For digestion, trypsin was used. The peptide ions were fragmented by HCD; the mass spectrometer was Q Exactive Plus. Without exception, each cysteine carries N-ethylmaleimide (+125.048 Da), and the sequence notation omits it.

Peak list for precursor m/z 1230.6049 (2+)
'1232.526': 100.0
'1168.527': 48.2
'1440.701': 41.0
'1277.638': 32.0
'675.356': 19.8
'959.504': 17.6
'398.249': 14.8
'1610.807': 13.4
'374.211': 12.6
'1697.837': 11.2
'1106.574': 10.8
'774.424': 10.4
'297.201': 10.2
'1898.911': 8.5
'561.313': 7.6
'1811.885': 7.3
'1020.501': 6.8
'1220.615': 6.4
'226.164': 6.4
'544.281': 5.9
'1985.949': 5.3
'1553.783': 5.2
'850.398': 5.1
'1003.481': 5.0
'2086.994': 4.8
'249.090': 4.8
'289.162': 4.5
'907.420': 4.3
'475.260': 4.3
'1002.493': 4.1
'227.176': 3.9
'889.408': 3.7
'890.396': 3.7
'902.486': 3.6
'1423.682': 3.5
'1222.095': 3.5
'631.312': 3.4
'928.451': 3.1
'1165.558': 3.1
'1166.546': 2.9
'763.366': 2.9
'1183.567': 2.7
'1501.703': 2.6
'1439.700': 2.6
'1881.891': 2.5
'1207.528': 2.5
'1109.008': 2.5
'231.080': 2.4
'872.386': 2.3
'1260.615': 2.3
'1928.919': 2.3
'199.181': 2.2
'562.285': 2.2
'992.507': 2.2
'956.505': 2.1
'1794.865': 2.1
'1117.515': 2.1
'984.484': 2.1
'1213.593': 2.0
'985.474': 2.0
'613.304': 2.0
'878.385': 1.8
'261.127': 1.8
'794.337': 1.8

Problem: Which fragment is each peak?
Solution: 199.181 is a2, 226.164 is y2, 227.176 is b2, 231.080 is internal-M(ox)T-H2O, 249.090 is internal-M(ox)T, 261.127 is internal-IM(ox), 297.201 is y3, 374.211 is b3, 398.249 is y4, 475.260 is b4, 544.281 is b5-H2O, 561.313 is y5, 562.285 is b5, 631.312 is b6-H2O, 675.356 is y6, 763.366 is b7, 774.424 is y7, 850.398 is b8, 889.408 is b9-H2O, 890.396 is b9-NH3, 902.486 is y8, 907.420 is b9, 956.505 is b10-CH4SO, 959.504 is y9, 992.507 is a10, 1002.493 is b10-H2O, 1003.481 is b10-NH3, 1020.501 is b10, 1106.574 is y10, 1109.008 is y21-NH3++, 1117.515 is y21++, 1165.558 is b11-H2O, 1166.546 is b11-NH3, 1183.567 is b11, 1220.615 is y11, 1222.095 is parent-NH3++, 1260.615 is y12-NH3, 1277.638 is y12, 1423.682 is y13-NH3, 1440.701 is y13, 1501.703 is b14, 1553.783 is y14, 1610.807 is y15, 1697.837 is y16, 1794.865 is y17-NH3, 1811.885 is y17, 1881.891 is b18-H2O, 1898.911 is y18, 1985.949 is y19, 2086.994 is y20

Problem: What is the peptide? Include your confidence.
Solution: IIM(ox)TSSNSGIYGNFGQVNYTAAK(+8)
How sure: 99%

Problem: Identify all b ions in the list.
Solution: b2, b3, b4, b5, b7, b8, b9, b10, b11 and b14.